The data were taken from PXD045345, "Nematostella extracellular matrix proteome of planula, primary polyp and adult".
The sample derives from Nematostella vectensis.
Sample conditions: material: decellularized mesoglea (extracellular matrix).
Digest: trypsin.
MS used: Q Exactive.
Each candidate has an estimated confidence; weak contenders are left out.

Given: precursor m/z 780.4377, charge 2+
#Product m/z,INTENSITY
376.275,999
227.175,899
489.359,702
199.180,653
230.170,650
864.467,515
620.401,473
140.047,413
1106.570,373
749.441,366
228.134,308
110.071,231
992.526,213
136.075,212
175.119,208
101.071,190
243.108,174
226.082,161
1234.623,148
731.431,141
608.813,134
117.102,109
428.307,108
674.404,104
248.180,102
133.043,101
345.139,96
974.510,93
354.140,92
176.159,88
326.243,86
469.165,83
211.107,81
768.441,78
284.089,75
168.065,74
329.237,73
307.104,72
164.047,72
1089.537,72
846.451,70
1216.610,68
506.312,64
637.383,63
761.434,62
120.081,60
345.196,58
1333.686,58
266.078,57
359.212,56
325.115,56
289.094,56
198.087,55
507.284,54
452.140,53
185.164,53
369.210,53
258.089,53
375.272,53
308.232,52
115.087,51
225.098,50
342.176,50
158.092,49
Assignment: LLVQNQDEMLK(+229.16)
How sure: 99%
PTMs: a TMT 6/10/11-plex tag on K11; Chemical formula: C65[13C]4H119N16[15N]O21S; Explained intensity: 67%; Bond coverage: 9 of 10; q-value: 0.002; Measured neutral mass: 1558.861 Da; Order taken from the database: none
Explained peaks:
immonium Q: 101.071
a2+: 199.180
b2+: 227.175
int(VQ): 228.134
tag ion: 230.170
int(QN): 243.108
b3-H2O+: 308.232
b3+: 326.243
int(VQN): 342.176
y1+: 376.275
y2+: 489.359
y8-H2O++: 608.813
y3+: 620.401
y4-H2O+: 731.431
y4+: 749.441
y5-H2O+: 846.451
y5+: 864.467
y6-H2O+: 974.510
y6+: 992.526
y7-NH3+: 1089.537
y7+: 1106.570
y8-H2O+: 1216.610
y8+: 1234.623
y9+: 1333.686